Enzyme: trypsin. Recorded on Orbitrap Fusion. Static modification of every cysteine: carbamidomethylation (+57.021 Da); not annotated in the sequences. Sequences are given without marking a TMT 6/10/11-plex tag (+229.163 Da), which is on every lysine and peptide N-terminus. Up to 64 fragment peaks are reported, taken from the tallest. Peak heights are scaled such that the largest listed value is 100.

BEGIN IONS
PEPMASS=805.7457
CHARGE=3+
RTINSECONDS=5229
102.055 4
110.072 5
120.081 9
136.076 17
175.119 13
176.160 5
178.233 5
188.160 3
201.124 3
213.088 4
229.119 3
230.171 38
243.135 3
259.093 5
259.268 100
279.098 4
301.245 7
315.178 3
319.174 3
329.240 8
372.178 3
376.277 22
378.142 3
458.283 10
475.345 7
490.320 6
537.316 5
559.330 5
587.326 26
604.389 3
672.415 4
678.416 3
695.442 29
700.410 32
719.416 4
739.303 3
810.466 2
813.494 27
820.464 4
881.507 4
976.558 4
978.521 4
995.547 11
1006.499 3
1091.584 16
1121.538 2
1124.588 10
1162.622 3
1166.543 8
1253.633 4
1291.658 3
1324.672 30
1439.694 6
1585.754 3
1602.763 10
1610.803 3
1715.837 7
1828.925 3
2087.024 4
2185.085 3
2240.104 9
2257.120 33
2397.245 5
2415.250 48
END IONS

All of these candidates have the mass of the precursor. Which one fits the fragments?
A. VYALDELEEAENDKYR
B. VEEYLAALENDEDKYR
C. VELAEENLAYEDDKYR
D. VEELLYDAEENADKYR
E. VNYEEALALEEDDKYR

The answer is D. Matched b and y ions per candidate: 9 for A, 8 for B, 6 for C, 22 for D and 5 for E.

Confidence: fairly high, 90%
Peak assignments:
y1	175.12
y3	695.44
y4	810.47
y5	881.51
y6	995.55
y7	1124.59
y8	1253.63
y9	1324.67
y10	1439.69
y11	1602.76
y12	1715.84
y13	1828.93
y15	2087.02
b1	329.24
b2	458.28
b3	587.33
b4	700.41
b5	813.49
b6	976.56
b7	1091.58
b8	1162.62
b9	1291.66
y3-NH3	678.42
y6-NH3	978.52
a1	301.25
a3	559.33
a4	672.42
prec	2415.25
internal EL	243.14
internal EE	259.09
internal YD	279.10
internal EEL	372.18
immonium E	102.06
immonium Y	136.08
tag ion	230.17